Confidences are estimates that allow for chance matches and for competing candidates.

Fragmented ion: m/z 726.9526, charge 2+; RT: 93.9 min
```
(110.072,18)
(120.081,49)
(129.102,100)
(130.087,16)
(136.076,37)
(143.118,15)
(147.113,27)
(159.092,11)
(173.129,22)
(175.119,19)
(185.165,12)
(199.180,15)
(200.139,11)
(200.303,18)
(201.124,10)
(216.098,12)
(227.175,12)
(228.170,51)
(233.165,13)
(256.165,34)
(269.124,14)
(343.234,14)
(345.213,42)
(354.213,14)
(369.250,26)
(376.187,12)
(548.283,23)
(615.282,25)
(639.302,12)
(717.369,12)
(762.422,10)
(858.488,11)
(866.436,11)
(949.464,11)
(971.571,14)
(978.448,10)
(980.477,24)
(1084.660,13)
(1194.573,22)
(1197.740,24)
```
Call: (cam)-VVLLLC(cam)NLKPVK
Confidence in the match: 65%
Assignments:
129.10 a1
228.17 a2
256.17 b2
147.11 y1
369.25 b3
1197.74 y10
130.09 y1-NH3
971.57 y8
343.23 y3
1084.66 y9
858.49 y7

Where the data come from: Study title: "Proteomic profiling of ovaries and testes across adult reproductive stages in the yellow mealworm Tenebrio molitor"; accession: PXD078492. The sample comes from Tenebrio molitor. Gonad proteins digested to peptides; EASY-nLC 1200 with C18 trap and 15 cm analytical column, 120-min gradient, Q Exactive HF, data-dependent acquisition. Sample details: material: ovary; time: 1 days post-eclosion. Protease used: trypsin. Peptides were fragmented with HCD and the spectra were recorded on Q Exactive HF.